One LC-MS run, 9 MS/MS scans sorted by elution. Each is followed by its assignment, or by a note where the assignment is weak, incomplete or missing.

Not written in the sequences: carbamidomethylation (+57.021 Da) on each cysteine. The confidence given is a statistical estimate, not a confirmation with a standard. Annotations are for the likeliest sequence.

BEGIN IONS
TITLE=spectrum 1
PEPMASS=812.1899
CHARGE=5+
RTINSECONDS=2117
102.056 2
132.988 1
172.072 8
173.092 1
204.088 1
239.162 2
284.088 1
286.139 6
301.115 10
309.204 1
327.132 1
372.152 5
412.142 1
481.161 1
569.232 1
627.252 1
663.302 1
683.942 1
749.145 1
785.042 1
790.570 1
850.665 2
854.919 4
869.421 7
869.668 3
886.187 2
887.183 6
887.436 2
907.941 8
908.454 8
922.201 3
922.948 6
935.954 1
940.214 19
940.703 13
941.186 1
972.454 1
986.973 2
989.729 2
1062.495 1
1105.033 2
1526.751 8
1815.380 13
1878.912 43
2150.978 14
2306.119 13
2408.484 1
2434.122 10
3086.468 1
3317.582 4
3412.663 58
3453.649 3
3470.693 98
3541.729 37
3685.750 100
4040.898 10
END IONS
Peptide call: not identified

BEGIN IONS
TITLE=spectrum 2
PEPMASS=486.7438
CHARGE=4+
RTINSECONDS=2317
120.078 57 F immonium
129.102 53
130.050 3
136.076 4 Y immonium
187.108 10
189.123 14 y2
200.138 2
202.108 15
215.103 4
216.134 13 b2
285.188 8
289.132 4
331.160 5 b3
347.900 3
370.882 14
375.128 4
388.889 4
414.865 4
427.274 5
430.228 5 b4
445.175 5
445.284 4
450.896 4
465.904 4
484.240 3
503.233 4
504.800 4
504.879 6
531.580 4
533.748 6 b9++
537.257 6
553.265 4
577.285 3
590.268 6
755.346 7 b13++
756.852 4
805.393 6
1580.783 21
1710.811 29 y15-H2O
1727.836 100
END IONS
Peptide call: SKDVCKNYAEAKDVFLG (probable)

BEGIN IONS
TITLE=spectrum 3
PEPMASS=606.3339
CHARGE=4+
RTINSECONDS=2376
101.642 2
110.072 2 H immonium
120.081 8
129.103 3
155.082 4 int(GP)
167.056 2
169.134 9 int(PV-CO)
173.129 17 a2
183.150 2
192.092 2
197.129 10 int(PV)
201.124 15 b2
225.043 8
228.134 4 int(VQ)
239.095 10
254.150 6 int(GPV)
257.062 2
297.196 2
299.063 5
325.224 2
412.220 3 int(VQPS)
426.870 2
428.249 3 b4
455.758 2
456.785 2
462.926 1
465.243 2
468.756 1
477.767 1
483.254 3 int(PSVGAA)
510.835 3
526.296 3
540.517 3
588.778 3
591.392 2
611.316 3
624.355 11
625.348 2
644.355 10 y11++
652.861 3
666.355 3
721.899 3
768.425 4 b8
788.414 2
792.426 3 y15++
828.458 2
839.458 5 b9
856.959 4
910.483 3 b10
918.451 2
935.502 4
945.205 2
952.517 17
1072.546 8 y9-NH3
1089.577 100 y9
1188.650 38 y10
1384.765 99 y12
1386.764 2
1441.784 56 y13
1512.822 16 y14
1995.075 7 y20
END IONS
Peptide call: TVVQPSVGAAAGPVVPPCPGRIRH (probable)

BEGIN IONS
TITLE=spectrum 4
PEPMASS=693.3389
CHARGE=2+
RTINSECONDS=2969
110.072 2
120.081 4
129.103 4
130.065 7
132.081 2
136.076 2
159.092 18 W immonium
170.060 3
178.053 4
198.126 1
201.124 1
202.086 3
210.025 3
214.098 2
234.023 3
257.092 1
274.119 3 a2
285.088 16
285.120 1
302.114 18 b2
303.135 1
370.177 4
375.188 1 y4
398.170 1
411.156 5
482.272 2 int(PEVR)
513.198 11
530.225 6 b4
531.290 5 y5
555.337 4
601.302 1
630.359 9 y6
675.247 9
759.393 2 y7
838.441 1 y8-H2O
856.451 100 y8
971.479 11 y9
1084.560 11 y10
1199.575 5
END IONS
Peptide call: WDLDPEVRPTSA (secure)

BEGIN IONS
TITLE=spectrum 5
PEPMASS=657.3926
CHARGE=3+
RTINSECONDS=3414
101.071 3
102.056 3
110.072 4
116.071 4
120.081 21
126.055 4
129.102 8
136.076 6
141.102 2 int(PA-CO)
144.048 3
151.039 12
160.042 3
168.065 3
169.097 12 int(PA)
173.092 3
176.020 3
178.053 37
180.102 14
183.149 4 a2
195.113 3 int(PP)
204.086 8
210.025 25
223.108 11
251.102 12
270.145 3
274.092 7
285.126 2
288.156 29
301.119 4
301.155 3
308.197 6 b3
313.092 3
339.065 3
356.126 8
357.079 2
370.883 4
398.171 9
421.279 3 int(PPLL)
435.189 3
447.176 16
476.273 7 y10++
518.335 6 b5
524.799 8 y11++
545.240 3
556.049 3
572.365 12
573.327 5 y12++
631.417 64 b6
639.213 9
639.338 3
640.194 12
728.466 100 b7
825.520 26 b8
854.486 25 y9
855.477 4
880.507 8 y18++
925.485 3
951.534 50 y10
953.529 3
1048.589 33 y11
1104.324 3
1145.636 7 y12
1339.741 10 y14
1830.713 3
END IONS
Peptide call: LPPPLLPPPPPPANARLAAA (probable)

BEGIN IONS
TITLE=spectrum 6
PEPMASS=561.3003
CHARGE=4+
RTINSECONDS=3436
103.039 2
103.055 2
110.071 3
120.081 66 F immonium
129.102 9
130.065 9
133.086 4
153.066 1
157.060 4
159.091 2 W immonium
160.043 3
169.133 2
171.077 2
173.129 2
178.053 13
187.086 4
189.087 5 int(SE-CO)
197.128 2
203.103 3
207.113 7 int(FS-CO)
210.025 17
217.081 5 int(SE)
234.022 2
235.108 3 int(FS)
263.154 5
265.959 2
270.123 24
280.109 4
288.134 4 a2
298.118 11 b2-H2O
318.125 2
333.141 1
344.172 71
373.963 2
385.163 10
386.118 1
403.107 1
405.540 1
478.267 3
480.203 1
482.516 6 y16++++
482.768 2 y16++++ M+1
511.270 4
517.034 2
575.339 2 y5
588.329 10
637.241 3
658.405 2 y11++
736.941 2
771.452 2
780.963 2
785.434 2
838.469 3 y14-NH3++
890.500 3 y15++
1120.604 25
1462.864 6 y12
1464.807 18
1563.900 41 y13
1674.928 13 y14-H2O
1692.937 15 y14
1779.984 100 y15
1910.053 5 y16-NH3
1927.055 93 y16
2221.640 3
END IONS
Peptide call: EWFSETFQKVKEKLKIDS (probable)

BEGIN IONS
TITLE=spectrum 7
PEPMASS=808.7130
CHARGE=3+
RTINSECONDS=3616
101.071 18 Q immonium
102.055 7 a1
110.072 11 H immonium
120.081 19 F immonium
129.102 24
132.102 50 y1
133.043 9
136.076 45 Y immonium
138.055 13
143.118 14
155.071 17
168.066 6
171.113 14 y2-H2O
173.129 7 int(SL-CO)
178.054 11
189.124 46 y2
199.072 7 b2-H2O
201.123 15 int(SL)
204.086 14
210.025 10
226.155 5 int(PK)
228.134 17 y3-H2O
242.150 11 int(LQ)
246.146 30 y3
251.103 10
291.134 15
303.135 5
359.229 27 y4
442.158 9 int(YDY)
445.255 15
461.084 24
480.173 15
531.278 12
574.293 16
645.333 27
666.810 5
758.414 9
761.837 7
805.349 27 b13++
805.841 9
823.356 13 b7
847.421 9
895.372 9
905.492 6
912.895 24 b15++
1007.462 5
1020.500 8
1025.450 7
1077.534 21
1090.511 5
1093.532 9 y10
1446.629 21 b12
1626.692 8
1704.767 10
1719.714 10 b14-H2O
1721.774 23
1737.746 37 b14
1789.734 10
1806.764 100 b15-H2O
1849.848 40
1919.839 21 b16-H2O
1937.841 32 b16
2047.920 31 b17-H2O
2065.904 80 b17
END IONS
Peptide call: ESPKEHDPFTYDYQSLQIGGL (secure)

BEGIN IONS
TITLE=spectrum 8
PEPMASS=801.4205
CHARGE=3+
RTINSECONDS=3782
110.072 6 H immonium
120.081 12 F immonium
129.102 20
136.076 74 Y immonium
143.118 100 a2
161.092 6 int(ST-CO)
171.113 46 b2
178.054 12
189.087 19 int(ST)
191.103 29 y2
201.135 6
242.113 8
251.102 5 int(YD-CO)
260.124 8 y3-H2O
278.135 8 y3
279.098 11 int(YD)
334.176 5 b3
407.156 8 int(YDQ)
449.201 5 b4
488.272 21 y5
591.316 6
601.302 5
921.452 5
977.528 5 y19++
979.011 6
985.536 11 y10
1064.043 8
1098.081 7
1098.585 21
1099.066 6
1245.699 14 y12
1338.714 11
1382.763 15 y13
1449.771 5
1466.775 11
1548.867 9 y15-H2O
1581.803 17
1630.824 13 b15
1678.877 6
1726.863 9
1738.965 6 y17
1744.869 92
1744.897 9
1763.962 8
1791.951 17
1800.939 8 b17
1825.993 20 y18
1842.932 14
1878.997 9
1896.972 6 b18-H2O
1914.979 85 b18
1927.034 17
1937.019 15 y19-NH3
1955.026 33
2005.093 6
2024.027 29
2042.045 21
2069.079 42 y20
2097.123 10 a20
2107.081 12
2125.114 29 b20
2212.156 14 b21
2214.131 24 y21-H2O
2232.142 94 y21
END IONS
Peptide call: AVYDQSATALHFLGRVANPLSTA (secure)

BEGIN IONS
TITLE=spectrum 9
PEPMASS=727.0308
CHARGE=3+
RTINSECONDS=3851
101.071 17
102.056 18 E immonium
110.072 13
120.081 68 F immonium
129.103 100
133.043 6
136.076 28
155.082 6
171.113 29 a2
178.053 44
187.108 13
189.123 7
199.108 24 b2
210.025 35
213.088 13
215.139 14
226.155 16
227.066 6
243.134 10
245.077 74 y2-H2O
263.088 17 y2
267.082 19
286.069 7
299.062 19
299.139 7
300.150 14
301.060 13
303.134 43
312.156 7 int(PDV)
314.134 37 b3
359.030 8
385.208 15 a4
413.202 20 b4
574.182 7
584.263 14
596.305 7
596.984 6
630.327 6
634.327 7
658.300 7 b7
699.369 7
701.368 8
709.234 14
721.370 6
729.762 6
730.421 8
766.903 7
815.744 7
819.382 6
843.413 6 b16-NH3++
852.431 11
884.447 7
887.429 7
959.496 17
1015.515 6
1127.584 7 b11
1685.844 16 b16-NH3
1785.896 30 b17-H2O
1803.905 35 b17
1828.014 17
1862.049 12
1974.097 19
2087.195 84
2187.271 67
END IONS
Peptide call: TPDVSSALDKLKEFGNTLED (probable)

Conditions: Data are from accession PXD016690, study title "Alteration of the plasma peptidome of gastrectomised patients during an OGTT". The specimen is from Homo sapiens. The study asks how gastric surgery changes the plasma gut hormone response to an oral glucose tolerance test. Plasma from gastrectomised and control individuals was profiled by peptidomics to monitor insulin and incretin peptides together. Conditions of this sample: material: blood plasma; extract: acetonitrile precipitation and HLB solid-phase extraction (peptides). The analysis was done without digesting the sample with a protease. Acquisition was done on Q Exactive.